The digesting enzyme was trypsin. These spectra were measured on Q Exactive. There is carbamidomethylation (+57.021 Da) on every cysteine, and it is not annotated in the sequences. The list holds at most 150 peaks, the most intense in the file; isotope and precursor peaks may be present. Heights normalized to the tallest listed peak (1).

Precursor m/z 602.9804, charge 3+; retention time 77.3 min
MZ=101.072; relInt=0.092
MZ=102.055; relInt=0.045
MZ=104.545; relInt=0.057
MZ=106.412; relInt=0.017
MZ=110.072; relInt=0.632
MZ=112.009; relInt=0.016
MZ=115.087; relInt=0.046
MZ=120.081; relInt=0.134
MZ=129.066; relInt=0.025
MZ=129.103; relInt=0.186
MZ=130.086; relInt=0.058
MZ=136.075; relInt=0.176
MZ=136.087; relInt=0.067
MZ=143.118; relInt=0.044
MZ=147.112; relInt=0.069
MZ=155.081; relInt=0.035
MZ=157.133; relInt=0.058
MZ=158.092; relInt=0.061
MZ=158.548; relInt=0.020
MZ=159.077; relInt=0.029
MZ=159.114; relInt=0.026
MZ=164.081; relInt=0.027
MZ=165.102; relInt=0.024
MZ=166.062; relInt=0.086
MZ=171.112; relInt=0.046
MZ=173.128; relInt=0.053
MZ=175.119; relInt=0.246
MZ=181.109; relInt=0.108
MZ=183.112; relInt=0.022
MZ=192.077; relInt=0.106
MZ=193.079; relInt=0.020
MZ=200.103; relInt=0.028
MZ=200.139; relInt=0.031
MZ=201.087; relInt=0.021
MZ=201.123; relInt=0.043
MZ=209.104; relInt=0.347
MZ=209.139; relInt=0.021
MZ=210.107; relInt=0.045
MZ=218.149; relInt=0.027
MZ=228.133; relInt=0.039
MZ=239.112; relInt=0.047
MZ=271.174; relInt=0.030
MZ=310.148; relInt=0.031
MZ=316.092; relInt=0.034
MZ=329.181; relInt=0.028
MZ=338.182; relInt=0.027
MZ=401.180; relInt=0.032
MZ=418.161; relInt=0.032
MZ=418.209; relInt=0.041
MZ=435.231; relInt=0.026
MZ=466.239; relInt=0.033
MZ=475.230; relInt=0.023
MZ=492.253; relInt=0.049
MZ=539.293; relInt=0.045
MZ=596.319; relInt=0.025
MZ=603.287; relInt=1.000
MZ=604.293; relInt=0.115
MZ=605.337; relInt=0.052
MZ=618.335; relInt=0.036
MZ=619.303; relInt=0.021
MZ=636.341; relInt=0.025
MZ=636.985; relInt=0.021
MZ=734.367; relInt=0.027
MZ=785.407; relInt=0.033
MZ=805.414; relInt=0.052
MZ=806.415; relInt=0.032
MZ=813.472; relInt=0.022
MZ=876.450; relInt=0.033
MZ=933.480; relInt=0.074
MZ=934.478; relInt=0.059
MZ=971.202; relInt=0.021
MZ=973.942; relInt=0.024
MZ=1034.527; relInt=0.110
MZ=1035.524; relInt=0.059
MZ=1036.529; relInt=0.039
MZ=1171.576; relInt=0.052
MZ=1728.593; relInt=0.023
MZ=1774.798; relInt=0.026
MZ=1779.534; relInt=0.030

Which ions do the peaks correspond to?
175.119 (y(1)+), 338.182 (y(2)+), 435.231 (y(3)+), 492.253 (y(4)+), 605.337 (y(5)+), 805.414 (y(7)+), 876.450 (y(8)+), 933.480 (y(9)+), 1034.527 (y(10)+), 1171.576 (y(11)+), 209.104 (b(2)+), 310.148 (b(3)+), 636.341 (b(6)+), 466.239 (b(9)++), 158.092 (y(1)-NH3+), 418.209 (y(3)-NH3+), 475.230 (y(4)-NH3+), 618.335 (b(6)-H2O+), 181.109 (a(2)+), 129.066 (int. GA), 143.118 (int. LG-CO), 155.081 (int. GP), 159.077 (int. TG), 171.112 (int. LG), 173.128 (int. TV-CO), 183.112 (int. TV-H2O), 200.103 (int. GAA), 200.139 (int. VQ-CO), 201.087 (int. AE), 201.123 (int. TV), 228.133 (int. VQ), 239.112 (int. HT), 329.181 (int. TVQ), 101.072 (immonium Q), 102.055 (immonium E), 110.072 (immonium H), 136.075 (immonium Y), 210.107 (b(2)+ isotope), 806.415 (y(7)+ isotope), 934.478 (y(9)+ isotope), 1035.524 (y(10)+ isotope), 1036.529 (y(10)+ 2nd isotope)

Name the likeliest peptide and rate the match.
  AHTVQVHTGAAELGPYR, probability 99%